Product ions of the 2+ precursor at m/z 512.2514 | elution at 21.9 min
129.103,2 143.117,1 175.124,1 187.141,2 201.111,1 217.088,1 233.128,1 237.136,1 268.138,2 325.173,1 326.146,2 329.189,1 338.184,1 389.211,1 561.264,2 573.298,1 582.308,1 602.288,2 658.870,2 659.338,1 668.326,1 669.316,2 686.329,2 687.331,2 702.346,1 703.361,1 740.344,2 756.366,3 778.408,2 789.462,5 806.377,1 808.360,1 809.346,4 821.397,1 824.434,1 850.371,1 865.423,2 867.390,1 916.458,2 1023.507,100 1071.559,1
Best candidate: [-17.0265]-QRGPYTYR
P(correct): 90%
PTMs: cyclisation to pyroglutamate on the N-terminus
Elemental formula: C46H66N14O13
Monoisotopic mass: 1022.4934 Da
Error: -5.0 ppm
Share of listed intensity explained: 68%
Cleavages seen: 5 of 7
Observed mass: 1022.488 Da
Stretches of unproven order: Q1-R2, Y5-T6
Assignments: 175.12 is y1, 268.14 is b2, 325.17 is b3, 338.18 is y2, 602.29 is y4, 668.33 is b6-H2O, 669.32 is b6-NH3, 686.33 is b6, 756.37 is y6, 1023.51 is p

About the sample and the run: The protease here was trypsin.